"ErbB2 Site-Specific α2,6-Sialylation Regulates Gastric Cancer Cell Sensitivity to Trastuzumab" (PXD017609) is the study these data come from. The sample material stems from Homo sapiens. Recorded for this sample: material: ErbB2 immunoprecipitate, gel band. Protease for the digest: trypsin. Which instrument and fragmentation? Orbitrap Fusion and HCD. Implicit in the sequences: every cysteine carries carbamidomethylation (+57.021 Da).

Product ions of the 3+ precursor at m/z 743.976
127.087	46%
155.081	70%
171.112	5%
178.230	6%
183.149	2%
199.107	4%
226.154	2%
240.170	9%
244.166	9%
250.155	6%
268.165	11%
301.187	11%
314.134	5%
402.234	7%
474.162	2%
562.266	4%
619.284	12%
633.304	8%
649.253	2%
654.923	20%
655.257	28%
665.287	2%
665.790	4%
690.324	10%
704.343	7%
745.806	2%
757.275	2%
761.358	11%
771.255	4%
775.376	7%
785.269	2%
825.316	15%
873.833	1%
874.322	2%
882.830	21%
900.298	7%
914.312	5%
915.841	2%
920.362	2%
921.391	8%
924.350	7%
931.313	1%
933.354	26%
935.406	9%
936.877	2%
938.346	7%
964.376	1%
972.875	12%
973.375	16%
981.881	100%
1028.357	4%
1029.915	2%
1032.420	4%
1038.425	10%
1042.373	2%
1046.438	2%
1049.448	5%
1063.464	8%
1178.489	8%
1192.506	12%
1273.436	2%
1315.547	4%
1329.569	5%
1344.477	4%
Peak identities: y2 (244.166); y3 (301.187); y4 (402.234); y5 (562.266); y6 (619.284); y7 (690.324); y8 (761.358); y9 (921.391); y10 (1049.448); y11 (1192.506); y12 (1329.569); y12^2 (665.287); y14^2 (825.316); y15^2 (882.830); y16^2 (933.354); y17^2 (981.881); y17^3 (654.923); b2 (155.081); b3 (268.165); y2-H2O (226.154); y10-NH3 (1032.420); y15-H2O^2 (873.833); y15-NH3^2 (874.322); y16-H2O^2 (924.350); y17-H2O^2 (972.875); y17-NH3^2 (973.375); y18-NH3^2 (1029.915); b3-H2O (250.155); a2 (127.087); a3 (240.170); int. PT-CO (171.112); int. PT (199.107); int. PTD (314.134); int. PTDC (474.162); int. PTDCCH (771.255); y17^3 isotope (655.257)
Proposed sequence: GPLPTDCCHE[+14.0157]QCAAGCTGPK
Confidence in the match: 80%
Lower-ranked matches: something unlisted - 20%
Observed mass: 2228.906 Da